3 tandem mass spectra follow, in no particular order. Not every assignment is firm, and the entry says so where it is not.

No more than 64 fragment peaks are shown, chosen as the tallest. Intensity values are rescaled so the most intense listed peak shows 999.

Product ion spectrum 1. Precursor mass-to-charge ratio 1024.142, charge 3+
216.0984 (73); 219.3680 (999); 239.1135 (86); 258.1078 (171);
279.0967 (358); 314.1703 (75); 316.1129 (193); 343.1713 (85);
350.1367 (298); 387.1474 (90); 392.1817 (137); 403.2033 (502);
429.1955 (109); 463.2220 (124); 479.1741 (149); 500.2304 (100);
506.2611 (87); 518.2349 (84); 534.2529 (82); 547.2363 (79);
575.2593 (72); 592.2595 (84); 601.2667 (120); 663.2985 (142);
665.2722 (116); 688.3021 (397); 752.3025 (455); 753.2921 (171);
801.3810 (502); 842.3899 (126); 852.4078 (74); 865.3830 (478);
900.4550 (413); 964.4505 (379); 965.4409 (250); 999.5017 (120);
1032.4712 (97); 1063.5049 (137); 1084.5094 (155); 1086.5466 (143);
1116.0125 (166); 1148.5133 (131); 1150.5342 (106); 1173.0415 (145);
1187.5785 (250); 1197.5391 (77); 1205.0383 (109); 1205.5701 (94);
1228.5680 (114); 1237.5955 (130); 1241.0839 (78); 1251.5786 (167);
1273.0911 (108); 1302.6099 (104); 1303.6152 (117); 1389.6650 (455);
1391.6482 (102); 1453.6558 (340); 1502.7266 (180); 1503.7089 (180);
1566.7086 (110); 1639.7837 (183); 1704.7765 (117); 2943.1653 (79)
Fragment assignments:
314.1703 → AEL internal
316.1129 → DAE internal
350.1367 → YDA internal
392.1817 → LYD internal
403.2033 → y3+
429.1955 → DAEL internal
479.1741 → YDAE internal
500.2304 → y4-H2O+
518.2349 → y4+
601.2667 → y5-CH4SO+
665.2722 → y5+
688.3021 → y6-CH4SO+
752.3025 → y6+
801.3810 → y7-CH4SO+
852.4078 → y15++
865.3830 → y7+
900.4550 → y8-CH4SO+
964.4505 → y8+
1063.5049 → y9+
1086.5466 → y10-CH4SO+
1150.5342 → y10+
1251.5786 → y11+
1389.6650 → y13-CH4SO+
1391.6482 → b25++
1453.6558 → y13+
1704.7765 → b15+
Best match: TLYDAELSQMQSHISDTSVVLSM[Oxidation]DNNR
Match probability: 0.99
Close rivals: none in contention
Modifications: oxidation on M23
Explained intensity: 51%
Cleavages seen: 13 of 26

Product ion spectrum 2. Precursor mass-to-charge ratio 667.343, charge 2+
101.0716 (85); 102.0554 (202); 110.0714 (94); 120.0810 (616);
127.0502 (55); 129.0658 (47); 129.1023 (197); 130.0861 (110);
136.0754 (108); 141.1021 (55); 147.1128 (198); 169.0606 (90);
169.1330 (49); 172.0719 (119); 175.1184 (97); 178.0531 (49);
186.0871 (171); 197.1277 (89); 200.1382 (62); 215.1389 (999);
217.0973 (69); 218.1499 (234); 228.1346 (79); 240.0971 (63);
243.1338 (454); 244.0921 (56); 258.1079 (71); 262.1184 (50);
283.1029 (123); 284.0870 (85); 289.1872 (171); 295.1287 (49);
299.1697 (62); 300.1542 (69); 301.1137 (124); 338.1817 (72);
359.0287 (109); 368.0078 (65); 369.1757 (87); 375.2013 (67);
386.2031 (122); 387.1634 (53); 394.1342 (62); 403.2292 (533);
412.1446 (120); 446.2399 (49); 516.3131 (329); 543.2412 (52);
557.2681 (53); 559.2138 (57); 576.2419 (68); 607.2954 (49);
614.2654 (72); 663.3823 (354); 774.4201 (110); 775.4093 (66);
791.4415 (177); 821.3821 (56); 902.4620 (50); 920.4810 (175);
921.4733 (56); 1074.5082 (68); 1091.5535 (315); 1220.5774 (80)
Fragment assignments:
101.0716 → immonium Q
102.0554 → immonium E
120.0810 → immonium F
129.1023 → y1-H2O+
130.0861 → y1-NH3+
147.1128 → y1+
172.0719 → GN internal
186.0871 → NA internal
200.1382 → y2-H2O+
215.1389 → a2+
218.1499 → y2+
228.1346 → IN internal
240.0971 → EQ-H2O internal
243.1338 → b2+
244.0921 → NE internal
258.1079 → EQ internal
283.1029 → EGN-H2O internal
289.1872 → y3+
299.1697 → INA internal
300.1542 → b3+
301.1137 → EGN internal
375.2013 → FIN internal
386.2031 → y4-NH3+
403.2292 → y4+
446.2399 → FINA internal
516.3131 → y5+
543.2412 → b5+
663.3823 → y6+
774.4201 → y7-NH3+
791.4415 → y7+
920.4810 → y8+
1091.5535 → y10+
Best match: LEGNEQFINAAK
Match probability: 0.99
Close rivals: none in contention
Modifications: none
Explained intensity: 75%
Cleavages seen: 10 of 11

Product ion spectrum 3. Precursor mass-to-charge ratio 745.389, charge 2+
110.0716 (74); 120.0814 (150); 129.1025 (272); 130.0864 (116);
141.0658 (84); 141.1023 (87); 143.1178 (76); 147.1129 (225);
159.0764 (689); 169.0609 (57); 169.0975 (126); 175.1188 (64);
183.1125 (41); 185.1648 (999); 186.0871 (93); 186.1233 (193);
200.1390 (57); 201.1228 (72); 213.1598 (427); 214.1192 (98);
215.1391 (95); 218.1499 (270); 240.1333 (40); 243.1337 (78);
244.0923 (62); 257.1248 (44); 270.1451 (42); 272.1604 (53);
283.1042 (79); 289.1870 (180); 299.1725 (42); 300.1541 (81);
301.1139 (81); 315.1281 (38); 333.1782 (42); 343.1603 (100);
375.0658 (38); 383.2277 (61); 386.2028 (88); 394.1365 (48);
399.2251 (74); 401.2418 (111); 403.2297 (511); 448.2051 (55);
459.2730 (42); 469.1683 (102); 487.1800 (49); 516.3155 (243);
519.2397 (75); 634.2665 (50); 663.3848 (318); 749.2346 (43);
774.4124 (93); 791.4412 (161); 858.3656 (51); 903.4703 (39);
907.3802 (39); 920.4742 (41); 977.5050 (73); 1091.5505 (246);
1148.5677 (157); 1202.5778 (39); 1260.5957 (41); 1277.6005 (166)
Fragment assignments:
120.0814 → immonium F
129.1025 → y1-H2O+
130.0864 → y1-NH3+
147.1129 → y1+
185.1648 → a2+
186.0871 → NA internal
200.1390 → y2-H2O+
201.1228 → y2-NH3+
213.1598 → b2+
215.1391 → LE-CO internal
218.1499 → y2+
243.1337 → LE internal
257.1248 → NAA internal
272.1604 → y3-NH3+
283.1042 → NE[Carbamidomethyl]-H2O internal
289.1870 → y3+
299.1725 → INA internal
300.1541 → LEG internal
301.1139 → NE[Carbamidomethyl] internal
315.1281 → E[Carbamidomethyl]Q internal
386.2028 → y4-NH3+
399.2251 → b4+
403.2297 → y4+
487.1800 → EGNE[Carbamidomethyl] internal
516.3155 → y5+
663.3848 → y6+
774.4124 → y7-NH3+
791.4412 → y7+
977.5050 → y8+
1091.5505 → y9+
1148.5677 → y10+
1260.5957 → y11-NH3+
1277.6005 → y11+
Best match: VLEGNE[Carbamidomethyl]QFINAAK
Match probability: 0.70
Close rivals: none in contention

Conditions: Cleaved with trypsin. The instrument in this experiment was Q Exactive HF; ions were fragmented by HCD.